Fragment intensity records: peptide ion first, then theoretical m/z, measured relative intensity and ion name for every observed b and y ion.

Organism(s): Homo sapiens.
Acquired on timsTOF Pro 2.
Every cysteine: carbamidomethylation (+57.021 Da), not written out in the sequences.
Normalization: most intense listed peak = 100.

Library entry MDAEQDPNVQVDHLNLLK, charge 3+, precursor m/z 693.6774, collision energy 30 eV
<pre>
  247.075 25.3 b2
  318.112 59.5 b3
  426.751 92.4 y7^2
  447.154 27.9 b4
  487.324 29.1 y4
  589.848 45.6 y10^2
  600.408 32.9 y5
  646.870 34.2 y11^2
  690.240 27.9 b6
  695.396 63.3 y12^2
  737.467 40.5 y6
  752.910 25.3 y13^2
  816.939 46.8 y14^2
  852.494 57.0 y7
  853.876 45.6 b15^2
  881.460 100.0 y15^2
  901.336 29.1 b8
  910.418 12.7 b16^2
  916.979 38.0 y16^2
  951.562 43.0 y8
  966.960 64.6 b17^2
  974.492 63.3 y17^2
  1000.404 13.9 b9
  1079.621 13.9 y9
  1178.689 50.6 y10
  1389.785 29.1 y12
</pre>

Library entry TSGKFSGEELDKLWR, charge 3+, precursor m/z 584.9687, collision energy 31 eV
<pre>
  415.748 50.9 y6^2
  474.282 19.3 y3
  544.790 94.7 y8^2
  573.301 100.0 y9^2
  602.377 47.4 y4
  616.817 52.6 y10^2
  690.351 80.7 y11^2
  717.404 42.1 y5
  923.411 79.0 b9
</pre>

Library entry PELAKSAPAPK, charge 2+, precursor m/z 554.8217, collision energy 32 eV
<pre>
  227.103 37.0 b2
  244.166 88.4 y2
  315.203 12.1 y3
  340.187 65.9 b3
  411.224 41.0 b4
  412.255 54.9 y4
  483.293 27.2 y5
  539.319 31.8 b5
  570.325 100.0 y6
  626.351 17.9 b6
  697.388 16.2 b7
  698.420 67.6 y7
  769.457 79.2 y8
  794.441 29.5 b8
  865.478 25.4 b9
  882.541 69.9 y9
  1011.583 39.3 y10
</pre>

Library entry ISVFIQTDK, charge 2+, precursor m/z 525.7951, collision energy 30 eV
<pre>
  262.140 82.0 y2
  363.187 56.0 y3
  491.246 50.0 y4
  604.330 100.0 y5
  751.398 80.0 y6
  789.451 66.0 b7
  850.467 84.0 y7
  937.499 44.0 y8
</pre>

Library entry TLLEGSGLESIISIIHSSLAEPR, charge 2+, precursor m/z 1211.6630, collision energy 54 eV
<pre>
  272.172 86.9 y2
  401.214 39.4 y3
  472.251 68.8 y4
  658.341 18.0 b7
  672.367 77.1 y6
  759.400 67.2 y7
  896.458 37.7 y8
  1009.543 16.4 y9
  1209.659 37.7 y11
  1213.667 86.9 b12
  1322.743 72.1 y12
  1413.784 41.0 b14
  1522.859 100.0 y14
  1663.927 59.0 b16
</pre>

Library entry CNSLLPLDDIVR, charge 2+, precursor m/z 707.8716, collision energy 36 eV
<pre>
  275.081 51.2 b2
  362.113 30.2 b3
  387.271 32.6 y3
  475.197 26.7 b4
  502.298 41.9 y4
  588.281 11.6 b5
  617.325 11.6 y5
  730.409 27.9 y6
  827.462 100.0 y7
  940.546 25.6 y8
  1053.630 52.3 y9
  1140.662 32.6 y10
</pre>

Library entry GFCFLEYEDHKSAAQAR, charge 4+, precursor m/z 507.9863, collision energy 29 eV
<pre>
  434.741 83.7 y8^2
  445.252 14.0 y4
  492.254 70.9 y9^2
  603.321 100.0 y6
  868.475 26.7 y8
  983.502 11.6 y9
</pre>